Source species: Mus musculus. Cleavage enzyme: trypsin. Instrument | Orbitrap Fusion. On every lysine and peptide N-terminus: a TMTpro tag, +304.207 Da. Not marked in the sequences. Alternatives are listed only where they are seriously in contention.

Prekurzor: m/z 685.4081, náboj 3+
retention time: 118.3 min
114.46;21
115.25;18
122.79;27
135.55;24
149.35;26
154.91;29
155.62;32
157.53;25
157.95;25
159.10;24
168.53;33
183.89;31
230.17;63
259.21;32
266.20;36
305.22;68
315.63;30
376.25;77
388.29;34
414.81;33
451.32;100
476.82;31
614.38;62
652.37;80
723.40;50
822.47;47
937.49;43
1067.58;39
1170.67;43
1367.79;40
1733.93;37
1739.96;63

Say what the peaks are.
| m/z | ion |
|---|---|
| 451.32 | y1 +K |
| 614.38 | y2 +Y |
| 376.25 | b1 +A |
| 652.37 | b3 +FE |
| 723.40 | b4 +A |
| 822.47 | b5 +V |
| 937.49 | b6 +D |
| 305.22 | cleaved tag |

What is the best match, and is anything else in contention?
1. AFEAVDKAYK (0.99)

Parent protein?
DnaJ homolog subfamily C member 8 (Dnajc8, Q6NZB0), residues 99 to 108.

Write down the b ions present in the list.
b1, b3, b4, b5 and b6.

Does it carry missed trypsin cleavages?
1 in total, after K7.